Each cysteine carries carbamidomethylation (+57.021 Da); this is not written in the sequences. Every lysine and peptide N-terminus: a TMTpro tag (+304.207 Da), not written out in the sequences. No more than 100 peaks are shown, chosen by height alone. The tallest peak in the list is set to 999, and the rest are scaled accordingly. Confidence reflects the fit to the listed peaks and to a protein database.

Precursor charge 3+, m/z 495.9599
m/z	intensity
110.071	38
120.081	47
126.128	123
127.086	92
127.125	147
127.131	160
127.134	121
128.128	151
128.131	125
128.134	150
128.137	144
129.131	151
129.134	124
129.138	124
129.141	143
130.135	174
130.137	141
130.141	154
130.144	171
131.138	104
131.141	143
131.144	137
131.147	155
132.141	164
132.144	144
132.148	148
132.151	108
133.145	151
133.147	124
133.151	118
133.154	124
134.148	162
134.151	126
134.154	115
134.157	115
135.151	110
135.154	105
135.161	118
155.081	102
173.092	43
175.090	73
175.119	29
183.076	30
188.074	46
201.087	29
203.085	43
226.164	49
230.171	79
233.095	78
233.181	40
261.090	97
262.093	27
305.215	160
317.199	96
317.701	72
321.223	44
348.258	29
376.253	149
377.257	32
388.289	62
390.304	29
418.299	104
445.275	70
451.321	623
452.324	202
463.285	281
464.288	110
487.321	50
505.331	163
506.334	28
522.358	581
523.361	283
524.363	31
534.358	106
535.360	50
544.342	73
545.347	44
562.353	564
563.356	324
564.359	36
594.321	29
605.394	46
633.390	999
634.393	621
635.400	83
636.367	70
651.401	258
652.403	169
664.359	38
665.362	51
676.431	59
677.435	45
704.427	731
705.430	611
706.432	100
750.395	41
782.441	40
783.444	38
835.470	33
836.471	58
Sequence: ASVAAMEAK (0.99)
Mods: only the fixed ones
Precursor error: +4.1 ppm
Backbone bonds with an ion: 8 of 8
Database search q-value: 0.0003
Protein: TP53-binding protein 1 (TP53BP1, Q12888)
Precursor neutral mass: 1484.858 Da
Residues the ladder does not order: none
Matched peaks:
mz,ion
126.13,reporter ion
127.13,reporter ion
127.13,reporter ion
127.13,reporter ion
128.13,reporter ion
128.13,reporter ion
128.13,reporter ion
128.14,reporter ion
129.13,reporter ion
129.13,reporter ion
129.14,reporter ion
129.14,reporter ion
130.14,reporter ion
130.14,reporter ion
130.14,reporter ion
130.14,reporter ion
131.14,reporter ion
131.14,reporter ion
131.14,reporter ion
131.15,reporter ion
132.14,reporter ion
132.14,reporter ion
132.15,reporter ion
132.15,reporter ion
133.15,reporter ion
133.15,reporter ion
133.15,reporter ion
133.15,reporter ion
134.15,reporter ion
134.15,reporter ion
134.15,reporter ion
134.16,reporter ion
135.15,reporter ion
135.15,reporter ion
135.16,reporter ion
173.09,int. EA-CO
175.09,int. AM-CO
183.08,int. EA-H2O
201.09,int. EA
203.09,int. AM
226.16,y1²⁺
233.10,int. ME-CO
261.09,int. ME
262.09,int. ME isotope
305.22,cleaved tag
317.20,y3-H2O²⁺
317.70,y3-H2O²⁺ isotope
348.26,a1
376.25,b1
377.26,b1 isotope
445.28,b2-H2O
451.32,y1
452.32,y1 isotope
463.29,b2
464.29,b2 isotope
505.33,y2-NH3
506.33,y2-NH3 isotope
522.36,y2
523.36,y2 isotope
524.36,y2 2nd isotope
534.36,a3
535.36,a3 isotope
544.34,b3-H2O
545.35,b3-H2O isotope
562.35,b3
563.36,b3 isotope
564.36,b3 2nd isotope
605.39,a4
633.39,b4
634.39,b4 isotope
635.40,b4 2nd isotope
651.40,y3
652.40,y3 isotope
676.43,a5
677.44,a5 isotope
704.43,b5
705.43,b5 isotope
706.43,b5 2nd isotope
782.44,y4
783.44,y4 isotope
835.47,b6

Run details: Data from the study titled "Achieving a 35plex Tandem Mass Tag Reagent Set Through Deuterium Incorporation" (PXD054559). Sample: Homo sapiens. Cell lysis in 8 M urea/EPPS, reduction (TCEP), alkylation (iodoacetamide), chloroform-methanol precipitation, Lys-C/trypsin digestion, TMTpro/TMTproD labelling with bridge channel, pooling, Sep-Pak desalting; Orbitrap Exploris 480 / Eclipse LC-MS/MS. Protein digestion was performed with trypsin. Fragmented using HCD.